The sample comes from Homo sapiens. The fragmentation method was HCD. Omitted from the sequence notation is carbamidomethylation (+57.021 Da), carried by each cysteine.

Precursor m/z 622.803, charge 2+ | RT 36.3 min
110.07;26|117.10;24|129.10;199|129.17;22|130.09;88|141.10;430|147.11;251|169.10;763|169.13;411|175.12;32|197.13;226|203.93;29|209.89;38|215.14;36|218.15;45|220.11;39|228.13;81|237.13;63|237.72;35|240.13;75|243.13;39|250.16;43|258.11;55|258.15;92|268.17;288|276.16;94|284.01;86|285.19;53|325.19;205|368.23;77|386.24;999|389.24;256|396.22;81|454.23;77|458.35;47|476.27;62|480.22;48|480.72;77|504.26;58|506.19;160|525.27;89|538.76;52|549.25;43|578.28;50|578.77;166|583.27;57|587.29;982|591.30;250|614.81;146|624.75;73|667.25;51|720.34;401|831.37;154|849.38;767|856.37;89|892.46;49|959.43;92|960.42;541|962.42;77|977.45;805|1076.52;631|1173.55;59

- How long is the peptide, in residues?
  Peptide length = 11 residues.

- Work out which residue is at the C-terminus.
  Lysine [K].

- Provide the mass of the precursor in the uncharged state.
  1243.591 Da, from (m/z − 1.00728) × 2.

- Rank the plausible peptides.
  - APVQEESDLEK: confident, 99%

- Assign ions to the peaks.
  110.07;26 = n/a|117.10;24 = n/a|129.10;199 = y1-H2O|129.17;22 = n/a|130.09;88 = y1-NH3|141.10;430 = a2|147.11;251 = y1|169.10;763 = b2|169.13;411 = internal-PV-CO|175.12;32 = n/a|197.13;226 = internal-PV|203.93;29 = n/a|209.89;38 = n/a|215.14;36 = internal-LE-CO|218.15;45 = n/a|220.11;39 = n/a|228.13;81 = internal-VQ|237.13;63 = n/a|237.72;35 = n/a|240.13;75 = n/a|243.13;39 = internal-LE|250.16;43 = b3-H2O|258.11;55 = internal-QE|258.15;92 = y2-H2O|268.17;288 = b3|276.16;94 = y2|284.01;86 = n/a|285.19;53 = n/a|325.19;205 = internal-PVQ|368.23;77 = a4|386.24;999 = n/a|389.24;256 = y3|396.22;81 = b4|454.23;77 = internal-PVQE|458.35;47 = n/a|476.27;62 = n/a|480.22;48 = y8-H2O 2+|480.72;77 = n/a|504.26;58 = y4|506.19;160 = n/a|525.27;89 = b5|538.76;52 = y9 2+|549.25;43 = n/a|578.28;50 = y10-H2O 2+|578.77;166 = y10-NH3 2+|583.27;57 = internal-PVQEE|587.29;982 = y10 2+|591.30;250 = y5|614.81;146 = n/a|624.75;73 = n/a|667.25;51 = n/a|720.34;401 = y6|831.37;154 = n/a|849.38;767 = y7|856.37;89 = b8|892.46;49 = n/a|959.43;92 = y8-H2O|960.42;541 = y8-NH3|962.42;77 = n/a|977.45;805 = y8|1076.52;631 = y9|1173.55;59 = n/a

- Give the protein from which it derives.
  Cytoplasmic dynein 1 intermediate chain 2 (DYNC1I2, Q13409), residues 45 to 55.

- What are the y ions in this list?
  y1, y2, y3, y4, y5, y6, y7, y8, y9 and y10.

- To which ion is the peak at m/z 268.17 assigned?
  The peak at m/z 268.17 is the ion b3, which here means the first 3 residues (APV), charge 1+.